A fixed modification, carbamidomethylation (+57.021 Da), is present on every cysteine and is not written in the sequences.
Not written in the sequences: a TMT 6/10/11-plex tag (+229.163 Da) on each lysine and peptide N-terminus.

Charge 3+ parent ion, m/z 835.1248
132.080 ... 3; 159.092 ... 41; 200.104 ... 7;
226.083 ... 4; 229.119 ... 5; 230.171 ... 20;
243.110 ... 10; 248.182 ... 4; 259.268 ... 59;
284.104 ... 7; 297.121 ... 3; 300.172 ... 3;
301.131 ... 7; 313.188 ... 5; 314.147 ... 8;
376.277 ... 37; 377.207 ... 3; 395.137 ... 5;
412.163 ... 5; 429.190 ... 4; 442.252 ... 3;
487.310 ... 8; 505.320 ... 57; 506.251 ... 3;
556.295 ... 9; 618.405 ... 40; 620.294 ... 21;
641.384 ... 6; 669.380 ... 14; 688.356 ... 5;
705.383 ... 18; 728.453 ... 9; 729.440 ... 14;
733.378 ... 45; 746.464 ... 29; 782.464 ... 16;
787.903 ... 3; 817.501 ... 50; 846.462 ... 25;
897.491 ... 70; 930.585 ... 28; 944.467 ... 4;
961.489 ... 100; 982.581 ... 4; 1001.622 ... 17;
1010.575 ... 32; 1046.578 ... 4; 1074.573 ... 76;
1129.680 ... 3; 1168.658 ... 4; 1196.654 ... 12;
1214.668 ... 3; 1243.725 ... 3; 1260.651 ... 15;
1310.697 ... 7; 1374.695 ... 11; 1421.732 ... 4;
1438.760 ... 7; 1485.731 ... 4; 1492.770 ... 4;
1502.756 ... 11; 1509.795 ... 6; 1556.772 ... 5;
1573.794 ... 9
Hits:
  M(ox)ENILDLWNQALAQIEK (firm, 99%)
PTMs: oxidation on M1 | Elemental formula: C106[13C]8H185N25[15N]2O33S | Mass error: -1.3 ppm | Matched intensity: 88% | Backbone bonds with an ion: 16 of 16 | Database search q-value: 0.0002 | From protein: Chromosomal replication initiator protein DnaA (dnaA, P05648) | Protein positions: 1-17 | Species: Bacillus subtilis | Observed mass: 2502.353 Da
Ions assigned: 159.092: immonium W, 200.104: QA internal, 229.119: LD internal, 230.171: whole tag, 243.110: NQ internal, 300.172: LW internal, 301.131: WN internal, 313.188: QAL internal, 314.147: NQA internal, 376.277: y1, 377.207: b1, 429.190: WNQ internal, 442.252: b2-CH4SO, 487.310: y2-H2O, 505.320: y2, 506.251: b2, 556.295: b3-CH4SO, 618.405: y3, 620.294: b3, 669.380: b4-CH4SO, 705.383: a4, 728.453: y4-H2O, 729.440: y4-NH3, 733.378: b4, 746.464: y4, 782.464: b5-CH4SO, 817.501: y5, 846.462: b5, 897.491: b6-CH4SO, 930.585: y6, 944.467: b6-NH3, 961.489: b6, 1001.622: y7, 1010.575: b7-CH4SO, 1046.578: a7, 1074.573: b7, 1129.680: y8, 1196.654: b8-CH4SO, 1243.725: y9, 1260.651: b8, 1310.697: b9-CH4SO, 1374.695: b9, 1438.760: b10-CH4SO, 1485.731: b10-NH3, 1502.756: b10, 1509.795: b11-CH4SO, 1556.772: b11-NH3, 1573.794: b11

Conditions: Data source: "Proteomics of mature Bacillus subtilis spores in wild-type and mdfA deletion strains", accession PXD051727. Species sampled: Bacillus subtilis PY79. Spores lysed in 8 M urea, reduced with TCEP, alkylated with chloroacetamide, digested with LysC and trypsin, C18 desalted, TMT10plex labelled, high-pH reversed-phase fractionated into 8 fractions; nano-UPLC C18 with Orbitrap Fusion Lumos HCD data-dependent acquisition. Sample details: strain: PY79; material: mature spores; extract: high pH reversed-phase peptide fraction; fraction: 7. The digest was prepared with trypsin.